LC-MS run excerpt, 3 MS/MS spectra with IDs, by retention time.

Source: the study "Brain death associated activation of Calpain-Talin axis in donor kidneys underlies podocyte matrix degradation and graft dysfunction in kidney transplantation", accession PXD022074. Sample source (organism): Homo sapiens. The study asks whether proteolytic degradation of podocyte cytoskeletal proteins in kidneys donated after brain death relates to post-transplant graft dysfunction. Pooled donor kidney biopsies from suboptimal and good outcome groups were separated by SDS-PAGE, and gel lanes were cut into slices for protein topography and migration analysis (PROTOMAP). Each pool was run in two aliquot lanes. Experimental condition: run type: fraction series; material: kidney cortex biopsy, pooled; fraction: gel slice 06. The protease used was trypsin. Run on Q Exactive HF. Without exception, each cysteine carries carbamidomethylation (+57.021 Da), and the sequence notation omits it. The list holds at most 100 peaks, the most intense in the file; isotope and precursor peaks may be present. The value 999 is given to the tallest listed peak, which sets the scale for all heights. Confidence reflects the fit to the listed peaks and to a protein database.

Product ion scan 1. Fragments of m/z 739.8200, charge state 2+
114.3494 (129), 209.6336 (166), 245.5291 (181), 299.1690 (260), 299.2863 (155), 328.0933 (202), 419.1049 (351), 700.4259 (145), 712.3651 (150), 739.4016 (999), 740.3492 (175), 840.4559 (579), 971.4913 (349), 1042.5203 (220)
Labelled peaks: 840.4559: y7, 971.4913: y8, 1042.5203: y9, 419.1049: b3-H2O
Proposed sequence: ECM[+15.9949]AMSSYSLRK
How sure: 0.90
Next best: none close
Formula: C59H99N17O21S3; Calculated mass: 1477.6364 Da; Precursor error: -7.4 ppm; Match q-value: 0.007; Taxon: Homo sapiens

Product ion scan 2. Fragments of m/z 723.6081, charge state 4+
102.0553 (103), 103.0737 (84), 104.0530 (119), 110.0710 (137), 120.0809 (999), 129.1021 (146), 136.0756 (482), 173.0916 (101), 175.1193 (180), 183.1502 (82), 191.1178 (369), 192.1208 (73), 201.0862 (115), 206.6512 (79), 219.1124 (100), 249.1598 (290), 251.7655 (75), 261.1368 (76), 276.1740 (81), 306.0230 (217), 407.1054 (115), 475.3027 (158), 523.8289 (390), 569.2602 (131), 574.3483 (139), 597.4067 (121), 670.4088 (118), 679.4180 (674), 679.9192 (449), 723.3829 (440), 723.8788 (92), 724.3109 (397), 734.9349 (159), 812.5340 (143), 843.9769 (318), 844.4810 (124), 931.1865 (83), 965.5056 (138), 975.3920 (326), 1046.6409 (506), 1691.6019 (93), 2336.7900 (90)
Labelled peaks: 175.1193: y1, 597.4067: y5, 812.5340: y7, 475.3027: y8^2, 1046.6409: y9, 523.8289: y9^2, 574.3483: y10^2, 679.4180: y12^2, 843.9769: y15^2, 569.2602: b4, 670.4088: y12-H2O^2, 734.9349: y13-H2O^2, 249.1598: a2, 173.0916: internal AE-CO, 201.0862: internal AE, 407.1054: internal MCD, 102.0553: imm E, 104.0530: imm M, 110.0710: imm H, 136.0756: imm Y, 679.9192: y12^2 iso1, 844.4810: y15^2 iso1
Proposed sequence: YIEYMCDMVAEEPITPHSKPILVR
How sure: 0.90
Next best: none close
Formula: C129H203N31O38S3; Calculated mass: 2890.4067 Da; Precursor error: -1.2 ppm; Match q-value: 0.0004; Taxon: Homo sapiens

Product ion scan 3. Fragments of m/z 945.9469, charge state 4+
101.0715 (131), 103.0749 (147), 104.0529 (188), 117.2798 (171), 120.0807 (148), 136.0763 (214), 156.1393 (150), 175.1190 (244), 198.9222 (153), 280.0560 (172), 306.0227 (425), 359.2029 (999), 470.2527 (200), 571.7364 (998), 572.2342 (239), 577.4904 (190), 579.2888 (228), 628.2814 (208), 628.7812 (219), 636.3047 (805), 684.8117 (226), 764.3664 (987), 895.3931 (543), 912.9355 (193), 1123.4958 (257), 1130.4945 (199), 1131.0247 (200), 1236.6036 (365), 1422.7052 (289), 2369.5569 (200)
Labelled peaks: 175.1190: y1, 359.2029: y3, 579.2888: y5, 636.3047: y6, 764.3664: y7, 895.3931: y8, 1236.6036: y11, 1422.7052: y13, 571.7364: b10^2, 628.2814: b11^2, 684.8117: b12^2, 912.9355: b16^2, 1130.4945: b20^2, 101.0715: imm Q, 104.0529: imm M, 120.0807: imm F, 136.0763: imm Y, 572.2342: b10^2 iso1, 628.7812: b11^2 iso1
Proposed sequence: M[+15.9949]TSHHFEGAQILSQLQCSGMVSVLDLMQGGYPSR
How sure: 0.90
Next best: none close
Formula: C160H254N46O52S4; Calculated mass: 3779.7528 Da; Precursor error: +1.5 ppm; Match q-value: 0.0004; Taxon: Homo sapiens